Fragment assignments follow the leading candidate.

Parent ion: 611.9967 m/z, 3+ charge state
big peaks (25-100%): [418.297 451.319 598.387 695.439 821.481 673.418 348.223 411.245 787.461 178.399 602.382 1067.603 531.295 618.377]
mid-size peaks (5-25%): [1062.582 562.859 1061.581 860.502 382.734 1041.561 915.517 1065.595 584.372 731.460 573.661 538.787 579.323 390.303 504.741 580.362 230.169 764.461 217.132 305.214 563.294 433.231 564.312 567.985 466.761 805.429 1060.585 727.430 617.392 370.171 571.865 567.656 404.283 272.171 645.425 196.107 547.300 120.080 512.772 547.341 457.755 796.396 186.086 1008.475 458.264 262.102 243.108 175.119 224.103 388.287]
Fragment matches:
451.319 → y1
598.387 → y2
695.439 → y3
348.223 → y3^2+
418.297 → b1
602.382 → b3
673.418 → b4
787.461 → b5
915.517 → b6
764.461 → y4-H3PO4
382.734 → y4-H3PO4^2+
821.481 → y5-H3PO4
411.245 → y5-H3PO4^2+
584.372 → b3-H2O
1041.561 → b8-H3PO4
390.303 → a1
645.425 → a4
186.086 → int. AN
243.108 → int. NQ
370.171 → int. PSAN
120.080 → immonium F
305.214 → cleaved tag
Interpretation: [TMTpro]-LPSANQGS[Phospho]PFK[TMTpro], probability 0.99
Monoisotopic mass: 1832.9683 Da
Mass error: -0.0 ppm
Backbone bonds with an ion: 8 of 10

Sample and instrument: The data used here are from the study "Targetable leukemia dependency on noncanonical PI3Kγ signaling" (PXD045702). Source organism: Homo sapiens. Digestion: trypsin. The peptide ions were fragmented by HCD; the mass spectrometer was Orbitrap Fusion Lumos.